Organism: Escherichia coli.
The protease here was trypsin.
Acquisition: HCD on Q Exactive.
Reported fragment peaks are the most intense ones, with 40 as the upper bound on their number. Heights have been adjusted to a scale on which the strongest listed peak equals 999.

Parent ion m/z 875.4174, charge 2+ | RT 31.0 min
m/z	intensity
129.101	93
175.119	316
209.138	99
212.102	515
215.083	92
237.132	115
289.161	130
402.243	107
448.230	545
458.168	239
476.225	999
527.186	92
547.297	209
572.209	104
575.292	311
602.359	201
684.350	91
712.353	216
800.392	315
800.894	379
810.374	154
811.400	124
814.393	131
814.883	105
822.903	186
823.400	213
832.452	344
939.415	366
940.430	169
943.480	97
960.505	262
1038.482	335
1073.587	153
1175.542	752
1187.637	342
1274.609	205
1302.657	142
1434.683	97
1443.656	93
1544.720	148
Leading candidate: [Gln->pyro-Glu]-QNLHVHVEASGEQYR (confidence 0.90)
Elemental formula: C75H112N24O25
Monoisotopic mass: 1748.8230 Da
Precursor mass error: -1.6 ppm
Matched intensity: 46%
Bond coverage: 6 of 14
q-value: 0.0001
Source protein: ATP-dependent 6-phosphofructokinase isozyme 2 (pfkB, P06999)
Location: 91-105
Protein's organism: Escherichia coli
Ion assignments:
y(1): 175.119
y(7): 810.374
y(8): 939.415
y(9): 1038.482
y(10): 1175.542
y(11): 1274.609
b(4): 476.225
b(5): 575.292
b(6): 712.353
y(3)-H2O: 448.230
a(5): 547.297